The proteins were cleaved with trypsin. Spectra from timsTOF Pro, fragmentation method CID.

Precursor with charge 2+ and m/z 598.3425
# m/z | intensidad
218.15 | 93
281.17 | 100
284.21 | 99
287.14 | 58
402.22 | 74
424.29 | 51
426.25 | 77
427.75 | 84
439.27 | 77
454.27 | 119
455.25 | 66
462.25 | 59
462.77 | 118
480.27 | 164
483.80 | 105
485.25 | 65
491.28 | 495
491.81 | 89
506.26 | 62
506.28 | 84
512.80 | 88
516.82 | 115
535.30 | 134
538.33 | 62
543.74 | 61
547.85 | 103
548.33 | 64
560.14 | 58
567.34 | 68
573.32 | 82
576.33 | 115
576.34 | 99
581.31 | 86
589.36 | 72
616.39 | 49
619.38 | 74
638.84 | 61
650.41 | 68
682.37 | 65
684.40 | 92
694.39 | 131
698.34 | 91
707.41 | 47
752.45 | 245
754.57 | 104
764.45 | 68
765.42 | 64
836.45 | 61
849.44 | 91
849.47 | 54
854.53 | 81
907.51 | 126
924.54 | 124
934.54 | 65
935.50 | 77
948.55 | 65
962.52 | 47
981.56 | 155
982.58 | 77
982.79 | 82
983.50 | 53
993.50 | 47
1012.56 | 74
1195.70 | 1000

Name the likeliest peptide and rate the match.
TLGATHIVNAAK
Assignment confidence: 0.99
Competing matches: -

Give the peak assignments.
ion	m/z
y2	218.15
y7	752.45
y9	924.54
y9++	462.77
y10	981.56
y10++	491.28
b6	581.31
b7	694.39
b9	907.51

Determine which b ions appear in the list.
b6, b7 and b9.